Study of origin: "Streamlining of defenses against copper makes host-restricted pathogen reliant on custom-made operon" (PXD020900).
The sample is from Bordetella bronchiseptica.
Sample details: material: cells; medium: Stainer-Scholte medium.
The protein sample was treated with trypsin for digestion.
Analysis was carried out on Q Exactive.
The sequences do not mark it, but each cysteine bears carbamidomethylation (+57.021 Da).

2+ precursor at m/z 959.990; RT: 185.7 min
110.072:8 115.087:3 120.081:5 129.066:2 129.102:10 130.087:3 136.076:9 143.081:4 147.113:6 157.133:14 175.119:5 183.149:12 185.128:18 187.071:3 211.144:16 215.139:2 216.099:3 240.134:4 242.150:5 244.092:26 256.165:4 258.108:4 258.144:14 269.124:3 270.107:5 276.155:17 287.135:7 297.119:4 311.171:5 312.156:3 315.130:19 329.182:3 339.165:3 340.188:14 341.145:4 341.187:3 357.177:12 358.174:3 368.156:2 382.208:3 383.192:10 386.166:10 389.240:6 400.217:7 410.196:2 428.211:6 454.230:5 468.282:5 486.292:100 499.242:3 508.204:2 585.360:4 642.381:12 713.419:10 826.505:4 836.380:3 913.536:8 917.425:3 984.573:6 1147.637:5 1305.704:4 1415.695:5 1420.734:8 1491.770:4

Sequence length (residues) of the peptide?
Peptide length = 20 residues.

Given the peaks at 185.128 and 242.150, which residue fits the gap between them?
The step is 57.022; glycine (G) has residue mass 57.021 and matches it.

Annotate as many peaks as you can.
internal AA-CO 115.087
internal AG 129.066
y1-H2O 129.102
y1-NH3 130.087
imm Y 136.076
internal AA 143.081
y1 147.113
a2 157.133
internal PL-CO 183.149
b2 185.128
internal DA 187.071
internal PL 211.144
b3 242.150
internal AGD 244.092
internal DAA 258.108
y2-H2O 258.144
y2 276.155
internal AGDA 315.130
a4 329.182
b4-H2O 339.165
internal PLE 340.188
b4 357.177
y3 389.240
a5 400.217
b5 428.211
y4-H2O 468.282
y4 486.292
y5 585.360
y6 642.381
y7 713.419
y8 826.505
y9 913.536
y10 984.573
y11 1147.637
y13 1305.704
y14 1420.734
y15 1491.770

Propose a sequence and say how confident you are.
{"LAGDAADGTYASLAGVPLEK": "very high"}